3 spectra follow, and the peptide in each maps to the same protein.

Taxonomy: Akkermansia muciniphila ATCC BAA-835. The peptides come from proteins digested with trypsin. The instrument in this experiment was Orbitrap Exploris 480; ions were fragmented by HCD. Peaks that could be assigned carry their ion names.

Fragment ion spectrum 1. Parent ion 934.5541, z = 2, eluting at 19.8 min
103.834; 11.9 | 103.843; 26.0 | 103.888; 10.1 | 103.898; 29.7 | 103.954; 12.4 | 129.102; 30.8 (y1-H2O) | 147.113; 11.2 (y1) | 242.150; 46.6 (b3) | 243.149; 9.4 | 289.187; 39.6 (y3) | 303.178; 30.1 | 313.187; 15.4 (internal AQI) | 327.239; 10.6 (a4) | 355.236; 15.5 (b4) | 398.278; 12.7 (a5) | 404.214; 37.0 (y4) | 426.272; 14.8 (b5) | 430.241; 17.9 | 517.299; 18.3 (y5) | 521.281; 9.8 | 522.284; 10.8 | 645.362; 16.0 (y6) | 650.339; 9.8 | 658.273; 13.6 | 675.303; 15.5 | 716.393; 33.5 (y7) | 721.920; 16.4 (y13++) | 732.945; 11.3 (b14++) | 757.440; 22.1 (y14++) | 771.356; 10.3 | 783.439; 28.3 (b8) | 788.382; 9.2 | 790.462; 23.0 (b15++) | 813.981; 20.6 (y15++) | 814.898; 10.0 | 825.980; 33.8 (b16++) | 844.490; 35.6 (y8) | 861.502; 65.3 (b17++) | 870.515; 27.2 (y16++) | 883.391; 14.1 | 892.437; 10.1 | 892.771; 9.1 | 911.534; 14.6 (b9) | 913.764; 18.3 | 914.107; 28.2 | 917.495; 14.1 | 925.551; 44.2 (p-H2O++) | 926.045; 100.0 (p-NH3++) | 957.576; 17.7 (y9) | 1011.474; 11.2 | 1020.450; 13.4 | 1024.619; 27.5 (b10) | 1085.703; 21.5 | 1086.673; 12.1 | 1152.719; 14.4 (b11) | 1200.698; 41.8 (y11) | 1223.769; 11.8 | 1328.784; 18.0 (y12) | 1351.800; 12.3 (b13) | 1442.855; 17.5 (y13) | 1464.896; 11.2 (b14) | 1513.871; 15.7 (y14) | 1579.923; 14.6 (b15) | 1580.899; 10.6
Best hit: AGILANKDKIKAQIDAAK
Probability correct: 0.99

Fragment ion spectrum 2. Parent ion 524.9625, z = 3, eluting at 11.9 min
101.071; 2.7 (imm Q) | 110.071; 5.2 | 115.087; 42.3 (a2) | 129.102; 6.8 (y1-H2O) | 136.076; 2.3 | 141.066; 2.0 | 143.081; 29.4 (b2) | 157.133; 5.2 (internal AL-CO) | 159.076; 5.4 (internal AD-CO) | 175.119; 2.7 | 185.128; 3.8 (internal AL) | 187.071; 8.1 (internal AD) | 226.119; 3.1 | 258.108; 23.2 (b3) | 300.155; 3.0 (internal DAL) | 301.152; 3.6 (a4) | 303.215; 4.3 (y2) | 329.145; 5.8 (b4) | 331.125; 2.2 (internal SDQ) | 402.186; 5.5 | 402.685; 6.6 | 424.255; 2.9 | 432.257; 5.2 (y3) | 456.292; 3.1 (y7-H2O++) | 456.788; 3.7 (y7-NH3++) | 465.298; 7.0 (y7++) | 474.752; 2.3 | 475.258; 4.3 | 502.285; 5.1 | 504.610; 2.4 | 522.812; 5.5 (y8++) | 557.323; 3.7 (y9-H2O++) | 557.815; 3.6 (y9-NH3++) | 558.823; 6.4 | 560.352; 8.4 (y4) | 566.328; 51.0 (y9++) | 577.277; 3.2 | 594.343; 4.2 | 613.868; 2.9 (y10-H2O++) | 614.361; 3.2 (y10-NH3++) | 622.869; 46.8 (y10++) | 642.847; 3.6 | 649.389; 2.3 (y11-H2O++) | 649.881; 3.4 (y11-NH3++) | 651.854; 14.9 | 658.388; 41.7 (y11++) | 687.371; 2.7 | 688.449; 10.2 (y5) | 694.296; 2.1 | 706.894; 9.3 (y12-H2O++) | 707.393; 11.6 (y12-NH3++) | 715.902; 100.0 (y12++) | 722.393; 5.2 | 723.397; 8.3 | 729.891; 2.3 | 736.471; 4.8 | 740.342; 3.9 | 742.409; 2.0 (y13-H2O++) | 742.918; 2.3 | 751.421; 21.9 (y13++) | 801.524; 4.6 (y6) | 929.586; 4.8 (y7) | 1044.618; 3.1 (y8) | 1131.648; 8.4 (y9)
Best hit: AADALSDQLKKERK
Probability correct: 0.99

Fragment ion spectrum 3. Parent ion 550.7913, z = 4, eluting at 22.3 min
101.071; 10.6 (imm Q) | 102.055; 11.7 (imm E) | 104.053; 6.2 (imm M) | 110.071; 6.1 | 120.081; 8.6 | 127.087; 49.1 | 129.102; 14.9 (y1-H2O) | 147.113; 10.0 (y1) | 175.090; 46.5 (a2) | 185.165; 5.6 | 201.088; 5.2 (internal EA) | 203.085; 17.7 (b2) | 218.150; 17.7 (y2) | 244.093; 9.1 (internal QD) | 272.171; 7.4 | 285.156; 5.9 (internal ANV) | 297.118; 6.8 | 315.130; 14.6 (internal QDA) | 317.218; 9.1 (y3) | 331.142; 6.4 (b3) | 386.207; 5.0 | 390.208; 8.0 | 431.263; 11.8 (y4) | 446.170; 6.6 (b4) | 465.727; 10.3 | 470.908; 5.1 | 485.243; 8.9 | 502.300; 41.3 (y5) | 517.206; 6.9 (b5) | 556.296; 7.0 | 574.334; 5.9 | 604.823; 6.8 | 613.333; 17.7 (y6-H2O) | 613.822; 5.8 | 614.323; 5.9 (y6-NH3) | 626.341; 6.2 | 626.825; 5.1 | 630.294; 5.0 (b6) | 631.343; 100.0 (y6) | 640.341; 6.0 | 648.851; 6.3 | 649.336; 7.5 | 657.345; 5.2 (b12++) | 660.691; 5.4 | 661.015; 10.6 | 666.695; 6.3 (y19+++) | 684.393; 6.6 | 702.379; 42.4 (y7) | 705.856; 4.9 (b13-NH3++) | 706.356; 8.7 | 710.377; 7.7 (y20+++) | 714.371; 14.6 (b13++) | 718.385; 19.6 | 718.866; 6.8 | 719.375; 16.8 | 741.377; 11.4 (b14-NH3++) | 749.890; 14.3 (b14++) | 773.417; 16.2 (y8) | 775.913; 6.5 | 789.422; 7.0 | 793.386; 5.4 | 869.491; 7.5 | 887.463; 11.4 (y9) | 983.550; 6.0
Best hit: AMQDALKNKEALNAAEANVAK
Probability correct: 0.99

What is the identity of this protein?
Thioredoxin domain (Amuc_0147, B2ULU7).

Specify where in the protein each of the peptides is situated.
AMQDALKNKEALNAAEANVAK (136-156), AADALSDQLKKERK (203-216), AGILANKDKIKAQIDAAK (299-316).

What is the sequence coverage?
17% coverage, from 53 of 321 residues.